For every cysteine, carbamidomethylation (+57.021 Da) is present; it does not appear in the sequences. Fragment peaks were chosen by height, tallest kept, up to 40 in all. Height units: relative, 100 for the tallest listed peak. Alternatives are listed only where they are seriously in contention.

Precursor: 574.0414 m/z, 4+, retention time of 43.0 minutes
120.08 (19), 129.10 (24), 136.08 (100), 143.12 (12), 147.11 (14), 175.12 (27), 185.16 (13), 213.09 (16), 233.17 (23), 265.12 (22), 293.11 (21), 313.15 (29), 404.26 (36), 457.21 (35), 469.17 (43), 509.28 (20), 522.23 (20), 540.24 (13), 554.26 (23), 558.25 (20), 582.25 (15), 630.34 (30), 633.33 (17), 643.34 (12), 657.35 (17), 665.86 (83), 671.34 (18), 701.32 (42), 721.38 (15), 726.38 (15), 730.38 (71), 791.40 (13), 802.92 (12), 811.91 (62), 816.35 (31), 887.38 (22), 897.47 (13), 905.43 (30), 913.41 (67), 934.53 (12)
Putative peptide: PSGASTGIYEALELRDNDKTR 0.99
Formula: C96H157N29O36; Monoisotopic mass: 2292.1346 Da; Species: Homo sapiens; Neutral mass: 2292.136 Da
Fragment assignments: 136.08 is imm Y, 665.86 is y(11)^2+, 730.38 is y(12)^2+, 811.91 is y(13)^2+, 404.26 is y(3), 630.34 is y(10)^2+, 313.15 is b(4), 175.12 is y(1), 265.12 is internal-YE-CO, 293.11 is internal-YE, 558.25 is b(7), 509.28 is y(8)^2+, 671.34 is b(8), 657.35 is y(11)-NH3^2+, 633.33 is y(5), 721.38 is y(12)-H2O^2+, 540.24 is b(7)-H2O, 643.34 is a(8)

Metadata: Derived from Homo sapiens. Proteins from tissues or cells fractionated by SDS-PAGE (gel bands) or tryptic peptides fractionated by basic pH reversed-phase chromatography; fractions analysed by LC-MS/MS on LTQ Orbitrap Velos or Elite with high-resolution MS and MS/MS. Sample details: clinical group: histologically normal; time: fetal; material: heart; extract: basic reversed-phase peptide fractionation; method: basic reversed-phase fractionation, LTQ Orbitrap Elite; fraction: 01. Tandem mass spectra were obtained by HCD.